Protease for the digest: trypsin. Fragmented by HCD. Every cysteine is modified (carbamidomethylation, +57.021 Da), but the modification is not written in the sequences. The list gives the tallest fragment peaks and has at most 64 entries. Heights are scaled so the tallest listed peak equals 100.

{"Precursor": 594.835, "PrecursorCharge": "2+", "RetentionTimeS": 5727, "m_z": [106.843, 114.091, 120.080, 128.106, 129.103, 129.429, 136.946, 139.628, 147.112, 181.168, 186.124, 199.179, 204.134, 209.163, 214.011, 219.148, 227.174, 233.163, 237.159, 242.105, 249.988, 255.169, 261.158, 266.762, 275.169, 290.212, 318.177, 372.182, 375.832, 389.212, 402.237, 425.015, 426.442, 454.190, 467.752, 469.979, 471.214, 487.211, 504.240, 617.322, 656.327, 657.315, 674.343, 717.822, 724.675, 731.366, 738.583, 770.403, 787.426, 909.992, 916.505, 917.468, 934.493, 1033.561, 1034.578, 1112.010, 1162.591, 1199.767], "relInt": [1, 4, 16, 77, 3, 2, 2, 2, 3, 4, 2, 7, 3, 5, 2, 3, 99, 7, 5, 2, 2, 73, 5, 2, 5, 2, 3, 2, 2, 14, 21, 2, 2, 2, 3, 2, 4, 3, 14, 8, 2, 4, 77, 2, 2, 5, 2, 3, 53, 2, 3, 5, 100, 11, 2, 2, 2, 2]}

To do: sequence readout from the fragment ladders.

The precursor has m/z 594.835 and charge 2+, which gives a neutral mass of 1187.655 Da.

y series read C-terminus first; origin at water plus a proton (19.018):
y1 147.112: +128.094 = K
y2 204.134: +57.022 = G
y3 275.169: +71.035 = A
y4 389.212: +114.043 = N
y5 504.240: +115.028 = D
y6 617.322: +113.082 = L/I
y7 674.343: +57.021 = G
y8 787.426: +113.083 = L/I
y9 934.493: +147.067 = F
y10 1033.561: +99.068 = V
How far from the last y ion to MH+? 155.10 = L/I with the terminal +42.01

b ions read from the N-terminal end; the starting point is a proton (1.007):
b ion 255.169: +254.162 = residues left unassigned
b ion 402.237: +147.068 = F

The assignment is [Acetyl]-LVFLGLDNAGK, and calculation gives its mass as 1187.655 Da. Telling L from I takes more than these masses.

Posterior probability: 99%
Labelled peaks: [(147.112, "y(1)"), (204.134, "y(2)"), (275.169, "y(3)"), (389.212, "y(4)"), (504.240, "y(5)"), (617.322, "y(6)"), (674.343, "y(7)"), (787.426, "y(8)"), (934.493, "y(9)"), (467.752, "y(9)^2+"), (1033.561, "y(10)"), (255.169, "b(2)"), (402.237, "b(3)"), (129.103, "y(1)-H2O"), (186.124, "y(2)-H2O"), (372.182, "y(4)-NH3"), (487.211, "y(5)-NH3"), (656.327, "y(7)-H2O"), (657.315, "y(7)-NH3"), (770.403, "y(8)-NH3"), (917.468, "y(9)-NH3"), (237.159, "b(2)-H2O"), (128.106, "a(1)"), (227.174, "a(2)"), (233.163, "internal-FL-CO"), (261.158, "internal-FL"), (318.177, "internal-FLG"), (120.080, "F immonium")]